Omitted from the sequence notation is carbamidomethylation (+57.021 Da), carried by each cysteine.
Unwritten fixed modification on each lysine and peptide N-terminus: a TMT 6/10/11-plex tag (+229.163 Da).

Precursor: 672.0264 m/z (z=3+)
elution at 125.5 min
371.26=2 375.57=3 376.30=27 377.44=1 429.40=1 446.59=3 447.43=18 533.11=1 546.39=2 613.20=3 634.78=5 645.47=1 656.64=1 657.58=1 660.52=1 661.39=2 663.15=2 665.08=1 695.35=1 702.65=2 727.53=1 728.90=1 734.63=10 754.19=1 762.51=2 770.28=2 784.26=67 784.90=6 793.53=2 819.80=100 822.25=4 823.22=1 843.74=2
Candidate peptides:
* FASCPDTFIAEVAK, probability 0.90
Molecular formula: C86[13C]8H146N18[15N]2O26S; Mass error: -3.6 ppm; Intensity explained: 84%; Cleavages seen: 4 of 13; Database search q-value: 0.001; Protein match: Cilia- and flagella-associated protein 206 (CFAP206, A0A671U0W5); Protein positions: 463-476; Species: Sparus aurata; Neutral mass: 2013.057 Da; Order not shown by the fragments: F1-I9, A10-E11
Ions assigned: 376.30 y1, 447.43 y2, 546.39 y3, 634.78 b9^2, 734.63 b11^2, 661.39 b10-H2O^2, 784.26 y12^2 or b12^2, 819.80 y13^2 or b13^2, 377.44 y1 13C

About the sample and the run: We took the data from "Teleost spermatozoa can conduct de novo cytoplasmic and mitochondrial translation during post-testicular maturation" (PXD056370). This one is from Sparus aurata. The sample was digested using trypsin. For these spectra the fragmentation method was CID. Low-resolution MS/MS; allow 0.5 m/z on fragment masses.